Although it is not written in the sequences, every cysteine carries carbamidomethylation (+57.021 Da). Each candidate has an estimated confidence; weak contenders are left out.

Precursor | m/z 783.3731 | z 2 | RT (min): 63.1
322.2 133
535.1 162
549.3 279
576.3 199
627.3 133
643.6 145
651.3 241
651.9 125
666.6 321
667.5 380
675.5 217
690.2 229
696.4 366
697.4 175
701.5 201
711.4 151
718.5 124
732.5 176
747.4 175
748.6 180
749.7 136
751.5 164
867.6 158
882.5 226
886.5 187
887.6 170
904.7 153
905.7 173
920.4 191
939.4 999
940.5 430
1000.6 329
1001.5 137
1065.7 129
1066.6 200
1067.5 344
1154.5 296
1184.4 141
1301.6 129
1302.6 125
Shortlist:
1) YTFSQGDAFNIFR (99%)
Error: +0.4 ppm; Share of listed intensity explained: 43%; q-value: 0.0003; Organism: Trypanosoma cruzi; Measured neutral mass: 1564.732 Da
Peak assignments: y2 +FR 322.2; y4 +NI 549.3; y5 +F 696.4; y7 +DA 882.5; y8 +G 939.4; y9 +Q 1067.5; y10 +S 1154.5; y11 +F 1301.6; y11^2 651.3; b5 627.3; y5+i 697.4; y8+i 940.5; y11+i 1302.6

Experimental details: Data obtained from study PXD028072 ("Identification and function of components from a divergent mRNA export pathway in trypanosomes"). This one is from Trypanosoma cruzi Dm28c. Recorded for this sample: strain: Dm28c; treatment: pull-down bait TcSub2. Protease: trypsin. Acquired on LTQ Orbitrap XL ETD. The fragment scans are low resolution (about ±0.5 m/z).